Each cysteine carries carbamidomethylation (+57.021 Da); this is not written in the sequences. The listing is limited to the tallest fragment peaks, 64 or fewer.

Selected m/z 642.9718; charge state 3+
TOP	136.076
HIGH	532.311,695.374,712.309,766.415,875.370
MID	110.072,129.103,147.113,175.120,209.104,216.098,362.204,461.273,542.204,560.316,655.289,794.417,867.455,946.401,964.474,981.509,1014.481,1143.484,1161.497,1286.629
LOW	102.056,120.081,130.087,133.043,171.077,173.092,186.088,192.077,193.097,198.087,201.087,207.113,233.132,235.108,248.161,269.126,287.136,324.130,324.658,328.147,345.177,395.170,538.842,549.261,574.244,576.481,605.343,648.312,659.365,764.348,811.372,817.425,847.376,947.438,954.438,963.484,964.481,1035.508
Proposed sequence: AHDAM[+15.9949]LGYANTAYAVNTK (99%)
Modified residues: oxidation on M5 | Chemical formula: C83H127N23O28S | Calculated mass: 1925.8942 Da | Error: -0.3 ppm | Intensity explained: 77% | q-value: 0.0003 | Precursor neutral mass: 1925.894 Da
What each peak is: 147.11 y1, 248.16 y2, 362.20 y3, 461.27 y4, 532.31 y5, 695.37 y6, 766.42 y7, 867.46 y8, 981.51 y9, 209.10 b2, 324.13 b3, 395.17 b4, 198.09 b4++, 542.20 b5, 655.29 b6, 328.15 b6++, 712.31 b7, 875.37 b8, 1161.50 b11, 129.10 y1-H2O, 130.09 y1-NH3, 345.18 y3-NH3, 173.09 y3-NH3++, 963.48 y9-H2O, 964.47 y9-NH3, 1035.51 y10-NH3, 648.31 b7-CH4SO, 811.37 b8-CH4SO, 1143.48 b11-H2O, 847.38 a8, 186.09 AN internal, 207.11 YA-CO internal, 216.10 NT internal, 235.11 YA internal, 269.13 ANT-H2O internal, 287.14 ANT internal, 110.07 imm. H, 136.08 imm. Y

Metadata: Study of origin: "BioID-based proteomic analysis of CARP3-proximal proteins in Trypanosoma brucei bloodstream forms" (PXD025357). Organism of origin: Trypanosoma brucei. Experimental condition: material: cells; time: bloodstream form. Enzyme: trypsin. Instrument of acquisition: Q Exactive. Note that fragments of known charge are reported as if singly charged.